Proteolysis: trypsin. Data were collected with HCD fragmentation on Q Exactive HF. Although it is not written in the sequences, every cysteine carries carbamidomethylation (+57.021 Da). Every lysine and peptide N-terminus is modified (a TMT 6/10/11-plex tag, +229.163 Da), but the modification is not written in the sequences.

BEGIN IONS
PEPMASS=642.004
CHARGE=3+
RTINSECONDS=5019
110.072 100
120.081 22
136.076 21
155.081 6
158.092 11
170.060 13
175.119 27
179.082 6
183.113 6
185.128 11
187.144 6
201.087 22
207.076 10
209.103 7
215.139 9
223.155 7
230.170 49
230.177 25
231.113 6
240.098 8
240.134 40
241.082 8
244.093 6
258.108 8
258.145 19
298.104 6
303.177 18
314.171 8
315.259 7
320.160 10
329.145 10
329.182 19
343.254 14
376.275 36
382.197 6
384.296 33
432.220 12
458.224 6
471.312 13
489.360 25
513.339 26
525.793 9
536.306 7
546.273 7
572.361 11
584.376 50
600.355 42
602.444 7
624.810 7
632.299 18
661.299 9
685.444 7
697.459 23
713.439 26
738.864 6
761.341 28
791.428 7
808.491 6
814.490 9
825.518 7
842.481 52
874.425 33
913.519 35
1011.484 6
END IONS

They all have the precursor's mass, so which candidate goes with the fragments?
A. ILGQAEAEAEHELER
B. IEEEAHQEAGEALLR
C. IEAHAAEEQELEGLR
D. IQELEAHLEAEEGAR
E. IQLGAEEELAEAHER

D, that is, IQELEAHLEAEEGAR. Match counts for b and y ions: 2 for A, 2 for B, 2 for C, 14 for D and 3 for E.

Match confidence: 0.99
Identified fragments:
110.072	imm H
158.092	y(1)-NH3
175.119	y(1)
201.087	EA internal
209.103	AH internal
230.170	cleaved tag
240.098	QE-H2O internal
258.108	QE internal
303.177	y(3)
314.171	LEA internal
315.259	a(1)
343.254	b(1)
432.220	y(4)
471.312	b(2)
525.793	b(7)^2+
572.361	a(3)
600.355	b(3)
632.299	y(6)
685.444	a(4)
713.439	b(4)
761.341	y(7)
814.490	a(5)
842.481	b(5)
874.425	y(8)
913.519	b(6)
1011.484	y(9)